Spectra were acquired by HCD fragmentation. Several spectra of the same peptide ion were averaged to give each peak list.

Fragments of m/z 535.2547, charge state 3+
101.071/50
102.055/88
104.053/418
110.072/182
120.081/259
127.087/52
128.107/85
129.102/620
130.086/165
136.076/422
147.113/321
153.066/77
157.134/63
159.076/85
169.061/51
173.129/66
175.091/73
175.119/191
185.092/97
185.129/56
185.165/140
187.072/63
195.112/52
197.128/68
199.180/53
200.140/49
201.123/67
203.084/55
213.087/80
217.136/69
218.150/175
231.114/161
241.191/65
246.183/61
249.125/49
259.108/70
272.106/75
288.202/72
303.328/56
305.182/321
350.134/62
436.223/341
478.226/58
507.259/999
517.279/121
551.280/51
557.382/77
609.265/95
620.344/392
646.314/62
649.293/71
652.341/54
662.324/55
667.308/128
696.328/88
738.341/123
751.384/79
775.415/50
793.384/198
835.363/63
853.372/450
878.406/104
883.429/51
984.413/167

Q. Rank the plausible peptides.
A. E(pyro)TYKYADMLAMSAK (0.99)

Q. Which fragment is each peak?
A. 104.053: M immonium | 129.102: y1-H2O | 130.086: y1-NH3 | 136.076: Y immonium | 147.113: y1 | 157.134: int. LA-CO | 159.076: int. SA | 175.091: int. AM-CO | 185.092: a2 | 185.129: int. LA | 187.072: int. AD | 200.140: y2-H2O | 201.123: y2-NH3 | 203.084: int. AM | 213.087: b2 | 218.150: y2 | 305.182: y3 | 350.134: int. YAD | 436.223: y4 | 478.226: int. KYAD | 507.259: y5 | 620.344: y6 | 649.293: b5-H2O | 667.308: b5 | 738.341: b6 | 751.384: y7 | 835.363: b7-H2O | 853.372: b7 | 984.413: b8

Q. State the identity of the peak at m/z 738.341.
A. The annotation at m/z 738.341 is b6, which stands for the first 6 residues (ETYKYA), charge 1+.

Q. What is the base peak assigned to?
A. m/z 507.259 is y5: the last 5 residues (AMSAK), charge 1+.

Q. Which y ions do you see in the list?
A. y1, y2, y3, y4, y5, y6 and y7.

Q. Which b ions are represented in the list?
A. b2, b5, b6, b7 and b8.